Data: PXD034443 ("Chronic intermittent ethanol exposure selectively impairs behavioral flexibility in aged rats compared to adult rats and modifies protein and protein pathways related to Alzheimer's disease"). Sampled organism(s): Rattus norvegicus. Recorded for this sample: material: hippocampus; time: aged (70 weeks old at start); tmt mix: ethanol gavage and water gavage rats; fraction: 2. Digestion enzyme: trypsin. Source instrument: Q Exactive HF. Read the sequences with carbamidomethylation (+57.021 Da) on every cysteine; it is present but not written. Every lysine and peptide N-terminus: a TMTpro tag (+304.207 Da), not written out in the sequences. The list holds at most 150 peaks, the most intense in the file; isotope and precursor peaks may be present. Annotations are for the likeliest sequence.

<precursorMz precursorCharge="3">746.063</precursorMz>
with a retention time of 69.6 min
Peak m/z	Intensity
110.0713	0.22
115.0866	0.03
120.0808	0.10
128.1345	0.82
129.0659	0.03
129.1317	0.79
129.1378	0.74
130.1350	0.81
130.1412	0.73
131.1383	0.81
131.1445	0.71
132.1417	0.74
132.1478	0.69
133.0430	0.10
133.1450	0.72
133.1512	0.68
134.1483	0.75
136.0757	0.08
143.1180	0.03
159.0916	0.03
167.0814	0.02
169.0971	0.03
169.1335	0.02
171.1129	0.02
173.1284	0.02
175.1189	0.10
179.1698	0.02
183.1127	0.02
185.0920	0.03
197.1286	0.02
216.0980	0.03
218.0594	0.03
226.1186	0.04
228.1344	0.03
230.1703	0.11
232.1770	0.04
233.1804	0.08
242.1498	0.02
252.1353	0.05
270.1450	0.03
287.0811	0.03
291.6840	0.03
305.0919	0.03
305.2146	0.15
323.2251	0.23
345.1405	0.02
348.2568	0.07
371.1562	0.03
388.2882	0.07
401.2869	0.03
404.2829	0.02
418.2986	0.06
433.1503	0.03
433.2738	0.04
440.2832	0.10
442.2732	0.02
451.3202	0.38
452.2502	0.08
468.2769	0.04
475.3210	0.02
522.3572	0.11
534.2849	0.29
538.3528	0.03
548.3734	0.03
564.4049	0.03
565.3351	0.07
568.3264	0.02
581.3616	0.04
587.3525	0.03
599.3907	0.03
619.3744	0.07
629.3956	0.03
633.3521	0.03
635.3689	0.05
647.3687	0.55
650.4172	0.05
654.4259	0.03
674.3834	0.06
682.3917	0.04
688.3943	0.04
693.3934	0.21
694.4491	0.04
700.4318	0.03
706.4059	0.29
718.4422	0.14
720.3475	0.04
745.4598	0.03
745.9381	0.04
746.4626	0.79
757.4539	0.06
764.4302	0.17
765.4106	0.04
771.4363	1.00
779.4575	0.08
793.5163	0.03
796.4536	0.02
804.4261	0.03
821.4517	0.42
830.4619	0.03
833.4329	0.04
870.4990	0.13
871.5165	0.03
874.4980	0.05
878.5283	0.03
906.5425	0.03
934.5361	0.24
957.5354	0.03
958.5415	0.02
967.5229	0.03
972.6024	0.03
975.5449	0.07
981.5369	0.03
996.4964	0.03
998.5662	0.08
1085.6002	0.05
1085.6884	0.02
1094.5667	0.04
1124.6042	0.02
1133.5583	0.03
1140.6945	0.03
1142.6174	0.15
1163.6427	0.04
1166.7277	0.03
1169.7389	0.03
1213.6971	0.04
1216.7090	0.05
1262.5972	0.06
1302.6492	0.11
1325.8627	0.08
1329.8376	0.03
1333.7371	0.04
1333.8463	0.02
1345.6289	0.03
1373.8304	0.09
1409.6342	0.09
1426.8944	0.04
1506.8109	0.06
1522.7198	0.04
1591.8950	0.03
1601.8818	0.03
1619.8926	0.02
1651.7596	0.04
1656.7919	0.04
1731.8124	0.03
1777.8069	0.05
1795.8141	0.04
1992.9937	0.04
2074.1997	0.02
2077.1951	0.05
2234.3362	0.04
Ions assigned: 175.1189 is y(1) +R, 401.2869 is y(3) +IL, 587.3525 is y(5) +GE, 674.3834 is y(6) +S, 771.4363 is y(7) +P, 870.4990 is y(8) +V, 998.5662 is y(9) +Q, 1085.6002 is y(10) +S, 1142.6174 is y(11) +G, 1302.6492 is y(12) +C, 452.2502 is b(1) +M[+15.9949], 565.3351 is b(2) +L, 693.3934 is b(3) +Q, 764.4302 is b(4) +A, 821.4517 is b(5) +G, 934.5361 is b(6) +L, 1094.5667 is b(7) +C, 981.5369 is y(9)-NH3, 1124.6042 is y(11)-H2O, 629.3956 is b(3)-CH4SO, 700.4318 is b(4)-CH4SO, 757.4539 is b(5)-CH4SO, 804.4261 is b(5)-NH3, 906.5425 is a(6), 242.1498 is internal AGL, 287.0811 is internal CGS-H2O, 305.0919 is internal CGS, 371.1562 is internal PSGE, 433.1503 is internal CGSQ, 133.0430 is imm C(cam), 305.2146 is tag ion, 128.1345 is tag reporter, 129.1317 is tag reporter, 129.1378 is tag reporter, 130.1350 is tag reporter, 130.1412 is tag reporter, 131.1383 is tag reporter, 131.1445 is tag reporter, 132.1417 is tag reporter, 132.1478 is tag reporter, 133.1450 is tag reporter, 133.1512 is tag reporter, 134.1483 is tag reporter
Candidate peptides: {"M[+15.9949]LQAGLCGSQVPSGEILR": "firm, 99%"}
Calculated mass: 2235.1676 Da; Backbone bonds with an ion: 15 of 17; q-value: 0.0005; Residues the ladder does not order: G14-E15